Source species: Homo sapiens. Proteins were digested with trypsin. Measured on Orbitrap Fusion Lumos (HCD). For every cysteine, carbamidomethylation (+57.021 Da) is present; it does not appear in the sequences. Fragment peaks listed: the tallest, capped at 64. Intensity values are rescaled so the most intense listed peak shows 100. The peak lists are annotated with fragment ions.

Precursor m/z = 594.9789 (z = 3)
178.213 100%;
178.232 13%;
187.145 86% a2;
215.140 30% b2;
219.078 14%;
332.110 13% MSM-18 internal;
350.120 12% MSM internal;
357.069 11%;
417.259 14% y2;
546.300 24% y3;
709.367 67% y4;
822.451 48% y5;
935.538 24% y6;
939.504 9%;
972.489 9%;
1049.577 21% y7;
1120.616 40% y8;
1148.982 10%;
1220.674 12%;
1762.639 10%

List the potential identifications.
TLMSMVANLLYEK[GG]R
Confidence in the match: near certain
Runners-up: none

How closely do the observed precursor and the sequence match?
The theoretical value, m/z 594.9795, yields a relative error of -1.1 ppm.

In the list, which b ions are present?
b2.

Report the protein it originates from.
Proteasome subunit beta type-3 (PSMB3, P49720), residues 86 to 99.

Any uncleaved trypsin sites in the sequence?
None.